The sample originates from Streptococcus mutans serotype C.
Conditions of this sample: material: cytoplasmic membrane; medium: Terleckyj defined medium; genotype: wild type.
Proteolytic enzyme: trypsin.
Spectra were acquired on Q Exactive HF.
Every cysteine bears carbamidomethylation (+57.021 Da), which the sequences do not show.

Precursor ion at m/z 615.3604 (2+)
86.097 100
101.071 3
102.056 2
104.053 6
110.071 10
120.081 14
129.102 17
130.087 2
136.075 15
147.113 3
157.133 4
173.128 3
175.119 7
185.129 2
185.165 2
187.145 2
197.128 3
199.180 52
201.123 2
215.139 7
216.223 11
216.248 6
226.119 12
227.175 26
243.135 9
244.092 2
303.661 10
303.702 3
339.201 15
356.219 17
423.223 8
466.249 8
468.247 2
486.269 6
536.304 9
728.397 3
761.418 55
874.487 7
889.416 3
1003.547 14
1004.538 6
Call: IIEIPQLFEK - 99%
Modified residues: none | Molecular formula: C59H96N12O16 | Monoisotopic mass: 1228.7067 Da | Bond coverage: 6 of 9 | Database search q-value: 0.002 | Source protein: L-lactate dehydrogenase (ldh, P26283) | Protein positions: 37-46 | Observed mass: 1228.706 Da | Peptide ends: one end was not made by the enzyme | Residues whose order the peaks leave open: P5-Q6, F8-E9
Ions assigned:
imm L/I 86.097
imm Q 101.071
imm E 102.056
imm F 120.081
y1-H2O 129.102
y1-NH3 130.087
y1 147.113
a2 199.180
int(IE-CO) 215.139
int(PQ) 226.119
b2 227.175
int(IE) 243.135
int(IPQ) 339.201
b3 356.219
y3 423.223
int(EIPQ) 468.247
int(PQLF) 486.269
y4 536.304
y6 761.418
y8 1003.547